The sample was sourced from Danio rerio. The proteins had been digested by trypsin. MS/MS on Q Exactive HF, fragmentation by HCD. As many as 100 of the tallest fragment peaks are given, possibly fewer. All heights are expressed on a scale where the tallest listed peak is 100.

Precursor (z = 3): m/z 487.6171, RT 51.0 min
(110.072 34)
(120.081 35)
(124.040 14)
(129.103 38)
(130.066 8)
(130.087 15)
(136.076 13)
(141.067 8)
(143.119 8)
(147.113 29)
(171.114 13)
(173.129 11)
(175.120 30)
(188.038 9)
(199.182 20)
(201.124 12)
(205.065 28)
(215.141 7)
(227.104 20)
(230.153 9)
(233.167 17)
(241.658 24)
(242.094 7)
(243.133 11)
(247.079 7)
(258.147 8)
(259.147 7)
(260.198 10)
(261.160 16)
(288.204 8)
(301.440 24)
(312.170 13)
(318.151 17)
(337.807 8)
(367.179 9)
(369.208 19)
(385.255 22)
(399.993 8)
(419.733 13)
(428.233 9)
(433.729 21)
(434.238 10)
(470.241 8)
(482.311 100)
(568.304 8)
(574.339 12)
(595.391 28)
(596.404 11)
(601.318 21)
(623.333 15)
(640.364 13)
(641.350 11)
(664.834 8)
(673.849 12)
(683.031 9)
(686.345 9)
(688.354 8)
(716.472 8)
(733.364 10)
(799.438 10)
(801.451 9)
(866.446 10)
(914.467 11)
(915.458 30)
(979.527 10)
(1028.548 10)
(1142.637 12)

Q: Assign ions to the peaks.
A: y4+ at 482.311; imm. F at 120.081; imm. H at 110.072; y1+ at 175.120; y5+ at 595.391; y4++ at 241.658; y3+ at 385.255; y10-H2O++ at 601.318; b7++ at 433.729; b6++ at 369.208; b5-NH3+ at 623.333; b5-NH3++ at 312.170; b5+ at 640.364; b7+ at 866.446; b8+ at 979.527; y2+ at 288.204

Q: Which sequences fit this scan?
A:
1. KIHFNPELPPLR [near certain, 99%]

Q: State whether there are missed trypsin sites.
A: Number missed: 1, directly after K1.